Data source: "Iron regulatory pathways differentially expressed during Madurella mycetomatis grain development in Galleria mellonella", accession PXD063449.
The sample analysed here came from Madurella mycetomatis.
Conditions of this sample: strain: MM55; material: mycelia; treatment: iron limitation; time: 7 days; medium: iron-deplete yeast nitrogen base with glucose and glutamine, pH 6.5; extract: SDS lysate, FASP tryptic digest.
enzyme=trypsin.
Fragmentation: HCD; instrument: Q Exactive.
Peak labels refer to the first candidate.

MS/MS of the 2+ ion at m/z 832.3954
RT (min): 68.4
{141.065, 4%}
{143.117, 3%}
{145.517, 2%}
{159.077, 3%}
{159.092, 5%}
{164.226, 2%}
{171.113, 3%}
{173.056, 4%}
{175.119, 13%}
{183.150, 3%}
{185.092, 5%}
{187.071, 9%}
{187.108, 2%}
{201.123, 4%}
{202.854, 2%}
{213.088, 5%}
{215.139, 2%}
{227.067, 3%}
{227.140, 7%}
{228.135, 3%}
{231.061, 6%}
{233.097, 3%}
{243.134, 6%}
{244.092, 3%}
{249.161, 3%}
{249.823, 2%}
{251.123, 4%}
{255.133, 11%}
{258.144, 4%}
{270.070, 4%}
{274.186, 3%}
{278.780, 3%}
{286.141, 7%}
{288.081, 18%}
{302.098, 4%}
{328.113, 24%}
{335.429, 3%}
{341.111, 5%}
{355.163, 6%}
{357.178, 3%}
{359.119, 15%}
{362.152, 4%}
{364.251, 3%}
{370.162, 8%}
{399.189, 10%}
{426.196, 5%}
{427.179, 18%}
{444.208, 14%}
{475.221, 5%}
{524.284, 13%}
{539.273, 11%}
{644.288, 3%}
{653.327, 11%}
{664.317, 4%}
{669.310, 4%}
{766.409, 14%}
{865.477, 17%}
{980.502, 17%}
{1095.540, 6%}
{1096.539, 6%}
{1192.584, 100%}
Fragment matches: y10 (1192.584) | int(PDD) (328.113) | int(DDG) (288.081) | int(PDDV) (427.179) | y8 (980.502) | y7 (865.477) | b4 (359.119) | y6 (766.409) | y1 (175.119) | y4 (524.284) | y5 (653.327) | b2 (187.071) | int(DGL) (286.141) | y9 isotope (1096.539) | y9 (1095.540) | int(DD) (231.061) | int(IE) (243.134) | b4-H2O (341.111) | int(PD) (213.088) | int(PD-CO) (185.092) | int(PDDVIE) (669.310) | int(DG) (173.056) | b3 (302.098) | int(GL) (171.113) | y2 (274.186) | a2 (159.077) | int(GL-CO) (143.117) | int(IE-CO) (215.139)
Peptide candidates:
1) ADDGLPDDVIESYVR (secure, 99%)
Chemical formula: C71H110N18O28 | Precursor error: +1.5 ppm | Intensity explained: 69% | Bond coverage: 12 of 14 | From protein: N-acetylserotonin O-methyltransferase-like protein (MMYC01_200643, A0A175WGK2) | Measured neutral mass: 1662.776 Da | Stretches of unproven order: A1-D2, S12-Y13